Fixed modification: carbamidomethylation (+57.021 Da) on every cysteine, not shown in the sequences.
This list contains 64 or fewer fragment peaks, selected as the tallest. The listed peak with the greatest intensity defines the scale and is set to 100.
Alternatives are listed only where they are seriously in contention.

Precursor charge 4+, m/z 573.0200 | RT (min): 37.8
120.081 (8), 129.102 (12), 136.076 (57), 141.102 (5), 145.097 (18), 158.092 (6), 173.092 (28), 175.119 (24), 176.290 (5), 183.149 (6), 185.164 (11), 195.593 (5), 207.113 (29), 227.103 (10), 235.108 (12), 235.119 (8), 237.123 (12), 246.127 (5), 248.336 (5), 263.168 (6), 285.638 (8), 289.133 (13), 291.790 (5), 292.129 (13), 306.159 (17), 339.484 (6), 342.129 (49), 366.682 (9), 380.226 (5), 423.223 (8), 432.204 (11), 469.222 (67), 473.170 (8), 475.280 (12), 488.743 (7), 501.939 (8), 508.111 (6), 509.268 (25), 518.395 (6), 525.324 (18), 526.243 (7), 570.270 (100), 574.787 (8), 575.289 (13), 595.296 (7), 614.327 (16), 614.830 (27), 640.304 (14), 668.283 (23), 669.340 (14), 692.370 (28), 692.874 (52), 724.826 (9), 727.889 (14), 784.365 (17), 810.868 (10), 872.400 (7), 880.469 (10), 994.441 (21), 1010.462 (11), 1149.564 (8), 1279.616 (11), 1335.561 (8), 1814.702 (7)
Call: TALPHNVFHMMPEDVTYMR
Match probability: 0.99
PTMs: none
Chemical formula: C101H153N27O28S3
Calculated mass: 2288.0541 Da
Precursor error: -1.4 ppm
Intensity explained: 54%
Bond coverage: 11 of 18
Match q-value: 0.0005
Precursor neutral mass: 2288.051 Da
Interpreted peaks:
| m/z | ion |
|---|---|
| 120.081 | immonium F |
| 136.076 | immonium Y |
| 145.097 | a2 |
| 158.092 | y1-17 |
| 173.092 | b2 |
| 175.119 | y1 |
| 227.103 | internal-PE |
| 235.119 | internal-PH |
| 285.638 | y4(2+) |
| 289.133 | y2-17 |
| 306.159 | y2 |
| 342.129 | internal-PED |
| 469.222 | y3 |
| 473.170 | internal-MPED |
| 509.268 | b9(2+) |
| 570.270 | y4 |
| 574.787 | b10(2+) |
| 595.296 | internal-PHNVF |
| 640.304 | b11(2+) |
| 669.340 | y5 |
| 784.365 | y6 |
| 810.868 | b14(2+) |
| 880.469 | b8 |
| 1010.462 | y8 |
| 1279.616 | b11 |

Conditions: Digest: trypsin. MS used: Orbitrap Fusion.